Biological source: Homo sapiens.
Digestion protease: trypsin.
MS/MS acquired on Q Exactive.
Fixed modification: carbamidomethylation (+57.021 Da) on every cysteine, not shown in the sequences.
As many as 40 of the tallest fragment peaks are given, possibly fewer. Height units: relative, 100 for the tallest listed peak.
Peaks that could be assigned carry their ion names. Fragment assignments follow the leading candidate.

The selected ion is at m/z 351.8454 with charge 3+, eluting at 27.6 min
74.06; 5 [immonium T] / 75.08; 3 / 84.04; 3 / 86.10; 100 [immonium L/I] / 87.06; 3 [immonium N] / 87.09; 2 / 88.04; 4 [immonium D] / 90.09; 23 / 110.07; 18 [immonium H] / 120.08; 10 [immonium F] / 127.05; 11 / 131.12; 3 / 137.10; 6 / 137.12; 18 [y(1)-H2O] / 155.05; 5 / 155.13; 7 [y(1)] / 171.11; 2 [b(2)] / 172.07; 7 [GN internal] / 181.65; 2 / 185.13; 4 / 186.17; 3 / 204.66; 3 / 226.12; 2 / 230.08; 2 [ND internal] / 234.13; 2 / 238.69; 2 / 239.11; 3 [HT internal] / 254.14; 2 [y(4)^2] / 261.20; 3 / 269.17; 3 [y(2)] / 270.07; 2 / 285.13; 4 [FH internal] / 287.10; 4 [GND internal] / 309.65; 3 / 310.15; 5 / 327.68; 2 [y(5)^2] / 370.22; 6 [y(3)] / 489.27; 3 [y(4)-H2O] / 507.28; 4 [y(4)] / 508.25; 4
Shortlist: {"LGNDFHTNK[Label:13C(6)15N(2)]": "90%"}
PTMs: a heavy SILAC label on K9
Elemental formula: C39[13C]6H68N12[15N]2O15
Calculated monoisotopic mass: 1052.5131 Da
Error: +1.2 ppm
Share of listed intensity explained: 69%
Bonds covered: 6 of 8
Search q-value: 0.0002
From protein: Small ribosomal subunit protein eS17 (RPS17, P08708)
Location: 24-32
Species: Homo sapiens
Neutral mass: 1052.514 Da
Order not shown by the fragments: L1-G2, N3-D4